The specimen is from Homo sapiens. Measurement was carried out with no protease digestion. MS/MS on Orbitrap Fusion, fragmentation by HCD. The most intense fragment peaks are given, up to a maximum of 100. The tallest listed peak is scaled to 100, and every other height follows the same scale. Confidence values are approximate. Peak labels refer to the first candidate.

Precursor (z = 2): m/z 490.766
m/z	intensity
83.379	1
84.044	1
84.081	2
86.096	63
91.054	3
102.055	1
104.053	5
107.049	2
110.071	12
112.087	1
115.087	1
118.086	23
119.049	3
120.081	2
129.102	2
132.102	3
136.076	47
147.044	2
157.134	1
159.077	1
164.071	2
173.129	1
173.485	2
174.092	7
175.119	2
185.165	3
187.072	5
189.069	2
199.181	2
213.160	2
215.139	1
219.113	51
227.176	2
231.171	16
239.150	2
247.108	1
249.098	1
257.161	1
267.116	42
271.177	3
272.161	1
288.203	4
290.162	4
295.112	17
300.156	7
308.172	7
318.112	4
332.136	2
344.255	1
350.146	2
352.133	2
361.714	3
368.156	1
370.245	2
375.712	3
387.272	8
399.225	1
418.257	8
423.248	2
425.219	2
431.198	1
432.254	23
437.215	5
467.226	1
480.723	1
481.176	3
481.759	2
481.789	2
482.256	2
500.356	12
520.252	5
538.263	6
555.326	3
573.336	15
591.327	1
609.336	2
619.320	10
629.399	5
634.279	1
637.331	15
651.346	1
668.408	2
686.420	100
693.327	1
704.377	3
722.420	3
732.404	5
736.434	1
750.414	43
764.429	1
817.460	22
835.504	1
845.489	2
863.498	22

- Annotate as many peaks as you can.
  132.102 y1, 288.203 y2, 387.272 y3, 500.356 y4, 629.399 y5, 686.420 y6, 817.460 y7, 295.112 b2, 352.133 b3, 481.176 b4, 693.327 b6, 425.219 b7²⁺, 271.177 y2-NH3, 370.245 y3-NH3, 668.408 y6-H2O, 267.116 a2, 481.759 precursor-H2O²⁺, 482.256 precursor-NH3²⁺, 159.077 internal GE-CO, 185.165 internal LV-CO, 187.072 internal GE, 189.069 internal MG, 213.160 internal LV, 300.156 internal GEL, 318.112 internal MGE, 399.225 internal GELV, 431.198 internal MGEL, 84.044 immonium E-H2O, 86.096 immonium L/I, 102.055 immonium E, 104.053 immonium M, 112.087 immonium R-NH3, 136.076 immonium Y

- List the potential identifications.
  YMGELVRL [confident]